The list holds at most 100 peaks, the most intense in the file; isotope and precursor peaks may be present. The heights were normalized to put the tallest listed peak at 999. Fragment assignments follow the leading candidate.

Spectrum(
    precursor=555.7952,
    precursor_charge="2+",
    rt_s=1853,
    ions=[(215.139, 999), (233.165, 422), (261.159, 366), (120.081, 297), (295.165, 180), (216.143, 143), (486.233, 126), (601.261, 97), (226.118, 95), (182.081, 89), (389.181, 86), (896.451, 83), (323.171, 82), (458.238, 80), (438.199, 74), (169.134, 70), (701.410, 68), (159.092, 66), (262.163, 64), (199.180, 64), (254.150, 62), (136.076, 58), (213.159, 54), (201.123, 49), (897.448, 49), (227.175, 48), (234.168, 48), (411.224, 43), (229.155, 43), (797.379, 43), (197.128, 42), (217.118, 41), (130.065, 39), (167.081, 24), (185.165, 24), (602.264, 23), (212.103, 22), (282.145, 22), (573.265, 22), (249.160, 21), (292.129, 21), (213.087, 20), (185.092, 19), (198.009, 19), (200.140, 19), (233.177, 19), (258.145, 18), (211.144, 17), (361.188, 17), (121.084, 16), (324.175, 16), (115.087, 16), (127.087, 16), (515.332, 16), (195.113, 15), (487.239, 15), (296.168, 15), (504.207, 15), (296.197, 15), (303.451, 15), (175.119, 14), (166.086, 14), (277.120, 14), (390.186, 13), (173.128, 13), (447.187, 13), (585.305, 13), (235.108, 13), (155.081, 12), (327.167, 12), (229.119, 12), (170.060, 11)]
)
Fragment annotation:
Y immonium: 136.08
a2: 185.09
y2-H2O: 197.13
b2: 213.09
y2: 215.14
y2 M+1: 216.14
a3: 282.15
b3-H2O: 292.13
y3-H2O: 296.20
internal-PPQ: 323.17
internal-PPQ M+1: 324.18
internal-PQY: 389.18
internal-PQY M+1: 390.19
b4: 438.20
internal-PPQY: 486.23
internal-PPQY M+1: 487.24
a5: 573.27
internal-PQYPV: 585.31
b5: 601.26
b5 M+1: 602.26
b7: 797.38
b8: 896.45
b8 M+1: 897.45
Match: DPPQYPVVPV
Match confidence: confident
Theoretical neutral mass: 1109.5757 Da
Backbone bonds with an ion: 5 of 9
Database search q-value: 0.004
Organism: Homo sapiens
Specificity: one end was not made by the enzyme
Order not fixed by the main ion series: D1-P2, P3-Q4, P6-V7, P9-V10

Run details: The origin of the sample is Homo sapiens. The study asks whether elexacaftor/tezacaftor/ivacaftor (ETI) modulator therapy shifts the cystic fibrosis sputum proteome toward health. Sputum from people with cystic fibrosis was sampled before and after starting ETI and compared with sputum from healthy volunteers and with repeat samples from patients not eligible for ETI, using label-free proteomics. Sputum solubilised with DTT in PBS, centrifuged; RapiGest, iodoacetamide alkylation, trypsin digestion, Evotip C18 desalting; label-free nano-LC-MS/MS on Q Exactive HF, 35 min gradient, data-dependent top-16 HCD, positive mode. Conditions of this sample: material: sputum. Digestion enzyme: trypsin. Source instrument: Q Exactive HF.